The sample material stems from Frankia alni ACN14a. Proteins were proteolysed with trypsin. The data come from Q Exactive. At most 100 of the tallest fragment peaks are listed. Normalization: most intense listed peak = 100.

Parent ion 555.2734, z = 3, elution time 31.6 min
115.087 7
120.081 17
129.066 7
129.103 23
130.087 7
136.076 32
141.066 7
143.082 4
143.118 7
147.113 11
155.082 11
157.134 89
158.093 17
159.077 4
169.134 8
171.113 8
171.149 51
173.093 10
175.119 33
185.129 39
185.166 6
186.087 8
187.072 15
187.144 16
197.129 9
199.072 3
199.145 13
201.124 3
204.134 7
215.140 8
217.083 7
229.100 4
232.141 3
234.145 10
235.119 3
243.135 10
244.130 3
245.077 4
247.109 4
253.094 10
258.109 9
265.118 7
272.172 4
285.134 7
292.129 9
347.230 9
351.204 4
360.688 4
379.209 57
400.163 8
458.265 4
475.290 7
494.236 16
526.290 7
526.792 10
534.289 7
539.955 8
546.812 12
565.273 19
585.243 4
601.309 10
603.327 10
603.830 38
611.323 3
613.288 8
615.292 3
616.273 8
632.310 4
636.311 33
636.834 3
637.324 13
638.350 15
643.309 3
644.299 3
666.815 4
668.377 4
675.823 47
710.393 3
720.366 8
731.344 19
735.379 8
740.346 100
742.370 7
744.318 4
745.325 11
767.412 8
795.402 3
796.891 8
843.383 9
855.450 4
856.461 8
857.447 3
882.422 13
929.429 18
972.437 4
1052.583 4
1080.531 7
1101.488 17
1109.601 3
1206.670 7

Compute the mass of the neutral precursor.
Evaluating 3 × (m/z − 1.00728) gives 1662.798 Da.

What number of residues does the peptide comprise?
The peptide is 15 residues long.

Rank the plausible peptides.
1) ALESQRDEVAADFGR | very strong

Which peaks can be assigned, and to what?
| m/z | ion |
|---|---|
| 175.119 | y1 |
| 232.141 | y2 |
| 379.209 | y3 |
| 494.236 | y4 |
| 565.273 | y5 |
| 636.311 | y6 |
| 735.379 | y7 |
| 632.310 | y11++ |
| 675.823 | y12++ |
| 740.346 | y13++ |
| 796.891 | y14++ |
| 185.129 | b2 |
| 929.429 | b8 |
| 643.309 | b12++ |
| 158.093 | y1-NH3 |
| 666.815 | y12-H2O++ |
| 731.344 | y13-H2O++ |
| 157.134 | a2 |
| 115.087 | AA-CO internal |
| 143.082 | AA internal |
| 143.118 | VA-CO internal |
| 159.077 | AD-CO internal |
| 171.113 | VA internal |
| 187.072 | AD internal |
| 199.072 | ES-H2O internal |
| 215.140 | LE-CO internal |
| 217.083 | ES internal |
| 243.135 | LE internal |
| 245.077 | DE internal |
| 258.109 | AAD internal |
| 120.081 | imm(F) |
Likely interfering peptide: NAFHDPTDEYQLSK/3 at m/z 555.59, with y1 147.113, b2 186.087, y2 234.145, y3 347.230, y4 475.290, b5 585.243, y5 638.350, y7 882.422